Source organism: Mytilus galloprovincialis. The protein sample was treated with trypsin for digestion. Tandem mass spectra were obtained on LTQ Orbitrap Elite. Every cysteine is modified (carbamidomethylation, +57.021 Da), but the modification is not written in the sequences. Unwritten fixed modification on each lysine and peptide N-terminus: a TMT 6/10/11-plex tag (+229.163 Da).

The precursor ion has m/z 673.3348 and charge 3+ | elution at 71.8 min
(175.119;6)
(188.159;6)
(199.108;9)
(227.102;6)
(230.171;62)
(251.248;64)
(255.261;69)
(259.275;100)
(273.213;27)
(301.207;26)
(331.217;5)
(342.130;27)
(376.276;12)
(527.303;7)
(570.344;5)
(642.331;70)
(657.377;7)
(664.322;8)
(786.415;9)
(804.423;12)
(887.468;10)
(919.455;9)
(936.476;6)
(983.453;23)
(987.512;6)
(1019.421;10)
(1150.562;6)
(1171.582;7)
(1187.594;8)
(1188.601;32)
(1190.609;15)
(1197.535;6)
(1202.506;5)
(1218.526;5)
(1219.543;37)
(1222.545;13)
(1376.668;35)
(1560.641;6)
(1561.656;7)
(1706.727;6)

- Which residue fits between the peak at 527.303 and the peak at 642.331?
  The residue mass of aspartate (D) is 115.027, which matches the gap of 115.028.

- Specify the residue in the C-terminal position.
  It is lysine (K).

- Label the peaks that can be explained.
  230.171 [cleaved tag] | 273.213 [a1] | 301.207 [b1] | 342.130 [internal PED] | 376.276 [y1] | 527.303 [b3] | 642.331 [b4] | 804.423 [y4-NH3] | 919.455 [y5-NH3] | 936.476 [y5] | 983.453 [b7] | 1150.562 [y7] | 1376.668 [y9]

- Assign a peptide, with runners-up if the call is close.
  APEDPEDVDECRK
Match confidence: 99%
Could also be: nothing close

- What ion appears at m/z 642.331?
  m/z 642.331 is assigned as b4, that is, the first 4 residues (APED), charge 1+.

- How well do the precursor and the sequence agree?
  theoretical_mz=673.3349; error=-0.1 ppm.

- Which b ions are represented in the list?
  b1, b3, b4 and b7.

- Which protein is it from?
  Uncharacterized protein (MGAL_10B067132, A0A8B6CJ24), residues 528 to 540; the same sequence is also encoded elsewhere (other genes: 2).